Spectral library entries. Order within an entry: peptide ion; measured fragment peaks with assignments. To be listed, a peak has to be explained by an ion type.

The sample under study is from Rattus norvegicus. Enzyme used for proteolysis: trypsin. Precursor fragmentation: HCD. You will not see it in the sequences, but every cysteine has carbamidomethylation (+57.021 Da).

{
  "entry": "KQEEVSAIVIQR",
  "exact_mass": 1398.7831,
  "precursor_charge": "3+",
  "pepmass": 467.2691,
  "peak_mz": [120.081,175.119,185.165,213.160,258.169,286.151,303.178,314.709,342.172,377.691,416.262,515.246,515.329,614.315,628.414,683.335,699.451,701.346,754.374,755.364,772.384,786.484,885.466],
  "RelativeIntensity": [11,18,14,10,9,7,23,5,11,7,76,9,100,13,28,16,9,11,7,4,52,7,18],
  "label": ["b2-H2O²⁺","y1","IV-CO internal","IV internal","y4²⁺","y2-NH3","y2","y5²⁺","b6-H2O²⁺","b7-H2O²⁺","y3","b4","y4","b5","y5","b6-H2O","y6","b6","b7-H2O","b7-NH3","b7","y7","b8"]
}
Estimated confidence: 0.99